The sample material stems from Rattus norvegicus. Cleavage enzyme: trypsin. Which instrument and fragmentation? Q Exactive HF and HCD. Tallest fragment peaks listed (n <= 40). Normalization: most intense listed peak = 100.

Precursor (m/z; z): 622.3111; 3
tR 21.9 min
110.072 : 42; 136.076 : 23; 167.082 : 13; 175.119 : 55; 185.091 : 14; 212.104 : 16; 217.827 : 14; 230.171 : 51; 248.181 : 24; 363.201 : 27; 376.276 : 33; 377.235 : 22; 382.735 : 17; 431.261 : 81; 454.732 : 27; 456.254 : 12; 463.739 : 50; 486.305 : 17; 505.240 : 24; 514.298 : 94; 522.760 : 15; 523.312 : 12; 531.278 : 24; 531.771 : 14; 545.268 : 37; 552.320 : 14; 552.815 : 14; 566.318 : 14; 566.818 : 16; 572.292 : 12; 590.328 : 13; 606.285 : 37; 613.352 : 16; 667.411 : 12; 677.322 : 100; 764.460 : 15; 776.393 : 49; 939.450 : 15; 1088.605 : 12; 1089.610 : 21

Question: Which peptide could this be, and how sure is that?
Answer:
1. [TMT6plex]-FHPNSNYVATGSADR - 0.99

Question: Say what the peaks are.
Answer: 110.072 = immonium H, 136.076 = immonium Y, 175.119 = y1, 212.104 = int PN, 230.171 = intact tag, 363.201 = b4++, 377.235 = b1, 454.732 = b6-H2O++, 463.739 = b6++, 486.305 = a2, 505.240 = y5, 514.298 = b2, 545.268 = b7++, 606.285 = y6, 677.322 = y7, 776.393 = y8, 939.450 = y9

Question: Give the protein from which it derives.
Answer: Transcription initiation factor TFIID subunit 5 (Taf5, A6JHP4), residues 633 to 647.

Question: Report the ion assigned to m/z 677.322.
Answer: m/z 677.322 is due to y7, that is, the last 7 residues (ATGSADR), charge 1+.